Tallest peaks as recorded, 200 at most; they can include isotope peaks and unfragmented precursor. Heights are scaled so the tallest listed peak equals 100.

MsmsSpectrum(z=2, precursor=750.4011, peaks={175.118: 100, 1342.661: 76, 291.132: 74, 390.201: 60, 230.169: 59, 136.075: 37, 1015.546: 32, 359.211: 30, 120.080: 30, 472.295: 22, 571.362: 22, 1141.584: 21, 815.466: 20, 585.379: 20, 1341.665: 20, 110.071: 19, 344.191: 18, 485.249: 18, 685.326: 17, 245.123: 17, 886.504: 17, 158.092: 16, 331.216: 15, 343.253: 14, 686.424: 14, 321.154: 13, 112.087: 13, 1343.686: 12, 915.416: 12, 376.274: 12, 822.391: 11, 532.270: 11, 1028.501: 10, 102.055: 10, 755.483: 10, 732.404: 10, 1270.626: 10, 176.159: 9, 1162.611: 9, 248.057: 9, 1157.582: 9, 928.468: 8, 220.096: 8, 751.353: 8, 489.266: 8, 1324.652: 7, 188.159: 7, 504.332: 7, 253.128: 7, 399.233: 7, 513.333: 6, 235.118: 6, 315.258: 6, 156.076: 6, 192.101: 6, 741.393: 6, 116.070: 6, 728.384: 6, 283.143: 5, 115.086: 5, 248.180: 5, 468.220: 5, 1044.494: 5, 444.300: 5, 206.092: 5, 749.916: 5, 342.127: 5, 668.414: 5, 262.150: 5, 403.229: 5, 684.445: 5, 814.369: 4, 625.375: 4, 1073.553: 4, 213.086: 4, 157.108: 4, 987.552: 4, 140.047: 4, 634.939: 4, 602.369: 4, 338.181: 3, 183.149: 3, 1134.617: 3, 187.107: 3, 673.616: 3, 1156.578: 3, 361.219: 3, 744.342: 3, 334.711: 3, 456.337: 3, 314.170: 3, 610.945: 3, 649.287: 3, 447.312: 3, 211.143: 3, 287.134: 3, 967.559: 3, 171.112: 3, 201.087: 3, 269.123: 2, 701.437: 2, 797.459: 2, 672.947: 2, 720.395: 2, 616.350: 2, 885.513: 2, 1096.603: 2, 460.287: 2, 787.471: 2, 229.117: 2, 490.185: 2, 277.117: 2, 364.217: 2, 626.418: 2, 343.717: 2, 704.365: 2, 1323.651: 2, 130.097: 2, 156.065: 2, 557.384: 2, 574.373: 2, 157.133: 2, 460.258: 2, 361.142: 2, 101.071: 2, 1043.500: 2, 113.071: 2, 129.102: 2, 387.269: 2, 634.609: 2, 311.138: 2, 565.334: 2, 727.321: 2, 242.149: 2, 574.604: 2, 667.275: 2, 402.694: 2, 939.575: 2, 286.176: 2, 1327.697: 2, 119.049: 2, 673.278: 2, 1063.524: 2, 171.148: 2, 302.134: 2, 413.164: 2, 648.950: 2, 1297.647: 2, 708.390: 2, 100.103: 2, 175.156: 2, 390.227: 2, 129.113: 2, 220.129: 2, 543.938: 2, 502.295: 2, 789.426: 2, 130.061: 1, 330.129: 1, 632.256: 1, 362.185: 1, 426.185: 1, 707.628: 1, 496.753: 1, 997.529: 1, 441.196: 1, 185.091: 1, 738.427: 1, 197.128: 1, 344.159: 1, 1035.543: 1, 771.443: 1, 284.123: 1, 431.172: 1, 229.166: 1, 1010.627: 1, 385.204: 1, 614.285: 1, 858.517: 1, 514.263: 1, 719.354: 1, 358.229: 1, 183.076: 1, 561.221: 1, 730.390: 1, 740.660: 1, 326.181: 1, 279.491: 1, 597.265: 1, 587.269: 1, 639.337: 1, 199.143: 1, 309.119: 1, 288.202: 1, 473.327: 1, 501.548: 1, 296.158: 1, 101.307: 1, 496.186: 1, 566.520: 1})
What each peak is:
| m/z | ion |
|---|---|
| 175.118 | y1 |
| 338.181 | y2 |
| 485.249 | y3 |
| 614.285 | y4 |
| 685.326 | y5 |
| 814.369 | y6 |
| 915.416 | y7 |
| 1028.501 | y8 |
| 1141.584 | y9 |
| 359.211 | b1 |
| 472.295 | b2 |
| 585.379 | b3 |
| 686.424 | b4 |
| 815.466 | b5 |
| 886.504 | b6 |
| 1015.546 | b7 |
| 1162.611 | b8 |
| 157.108 | y1-H2O |
| 158.092 | y1-NH3 |
| 321.154 | y2-NH3 |
| 468.220 | y3-NH3 |
| 597.265 | y4-NH3 |
| 668.414 | b4-H2O |
| 797.459 | b5-H2O |
| 997.529 | b7-H2O |
| 331.216 | a1 |
| 444.300 | a2 |
| 557.384 | a3 |
| 787.471 | a5 |
| 987.552 | a7 |
| 1134.617 | a8 |
| 741.393 | precursor-H2O²⁺ |
| 284.123 | internal TEA-H2O |
| 302.134 | internal TEA |
| 330.129 | internal EAE |
| 431.172 | internal TEAE |
| 102.055 | Imm-E |
| 112.087 | Imm-R-NH3 |
| 120.080 | Imm-F |
| 129.113 | Imm-R |
| 136.075 | Imm-Y |
| 230.169 | whole tag |
Likeliest peptide: [TMT6plex]-ELLTEAEFYR
Confidence: firm
Modified residues: a TMT 6/10/11-plex tag on the N-terminus
Elemental formula: C66[13C]4H107N14[15N]O21
Share of listed intensity explained: 42%
Bonds covered: 9 of 9
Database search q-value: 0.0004
Protein match: Potassium channel tetramerisation-type BTB domain-containing protein (NEMVEDRAFT_v1g97018, A7RXW1)
Position in protein: 75-84
Organism: Nematostella vectensis
Precursor neutral mass: 1498.788 Da
Residues the ladder does not order: none

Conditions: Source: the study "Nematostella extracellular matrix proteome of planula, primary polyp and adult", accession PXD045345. Derived from Nematostella vectensis. Experimental condition: material: decellularized mesoglea (extracellular matrix). Protease: trypsin. Acquisition instrument: Q Exactive.